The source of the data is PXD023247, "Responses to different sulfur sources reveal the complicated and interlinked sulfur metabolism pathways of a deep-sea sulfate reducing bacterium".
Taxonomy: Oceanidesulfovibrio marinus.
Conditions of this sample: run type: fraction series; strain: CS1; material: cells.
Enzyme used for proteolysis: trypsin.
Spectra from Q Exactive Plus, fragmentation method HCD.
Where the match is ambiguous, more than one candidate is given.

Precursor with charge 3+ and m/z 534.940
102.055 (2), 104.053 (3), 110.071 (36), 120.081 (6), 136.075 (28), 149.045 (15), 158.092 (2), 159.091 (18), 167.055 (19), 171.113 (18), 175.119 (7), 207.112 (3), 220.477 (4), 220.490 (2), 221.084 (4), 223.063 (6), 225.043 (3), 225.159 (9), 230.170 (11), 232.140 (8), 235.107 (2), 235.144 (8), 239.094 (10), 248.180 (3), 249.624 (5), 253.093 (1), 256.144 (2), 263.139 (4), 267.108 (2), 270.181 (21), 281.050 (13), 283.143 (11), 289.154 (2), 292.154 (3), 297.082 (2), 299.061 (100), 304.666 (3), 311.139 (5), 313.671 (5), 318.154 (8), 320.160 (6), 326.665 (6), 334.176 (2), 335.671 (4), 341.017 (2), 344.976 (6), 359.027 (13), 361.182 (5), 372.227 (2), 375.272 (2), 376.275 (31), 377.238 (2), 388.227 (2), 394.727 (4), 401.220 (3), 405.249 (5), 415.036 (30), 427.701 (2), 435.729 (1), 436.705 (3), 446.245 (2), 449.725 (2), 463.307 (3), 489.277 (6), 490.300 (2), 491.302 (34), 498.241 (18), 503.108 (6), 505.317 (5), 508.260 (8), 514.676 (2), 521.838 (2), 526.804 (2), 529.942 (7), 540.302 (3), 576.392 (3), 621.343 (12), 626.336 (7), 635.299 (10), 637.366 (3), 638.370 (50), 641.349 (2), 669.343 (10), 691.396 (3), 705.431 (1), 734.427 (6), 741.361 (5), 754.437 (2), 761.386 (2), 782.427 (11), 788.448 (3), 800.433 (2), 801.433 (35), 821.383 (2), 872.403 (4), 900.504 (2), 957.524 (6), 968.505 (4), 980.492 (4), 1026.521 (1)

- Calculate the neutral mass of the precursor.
  1601.798 Da, the result of (m/z minus 1.00728) times 3.

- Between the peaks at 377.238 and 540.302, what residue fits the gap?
  Spacing 163.064 -> tyrosine (Y), residue mass 163.063.

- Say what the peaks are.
  175.119: y_1 | 232.140: y_2 | 361.182: y_3 | 498.241: y_4 | 249.624: y_4^2+ | 635.299: y_5 | 318.154: y_5^2+ | 821.383: y_6 | 377.238: b_1 | 540.302: b_2 | 669.343: b_3 | 782.427: b_4 | 968.505: b_5 | 158.092: y_1-NH3 | 641.349: a_3 | 754.437: a_4 | 102.055: Imm-E | 110.071: Imm-H | 120.081: Imm-F | 136.075: Imm-Y | 159.091: Imm-W | 230.170: cleaved tag

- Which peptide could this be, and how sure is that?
  (+229.16)-FYELWHHEGR
Chance of being right: 0.99

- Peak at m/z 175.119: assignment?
  That peak, m/z 175.119, is y_1: the last residue (R), charge 1+.

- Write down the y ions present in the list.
  y1, y2, y3, y4, y5 and y6.

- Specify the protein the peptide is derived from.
  Hydroxylamine oxidoreductase (E8L03_19655, A0ABX6NL64), residues 364 to 373 (shared; other genes: 1).

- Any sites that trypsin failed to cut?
  Missed cleavages: none.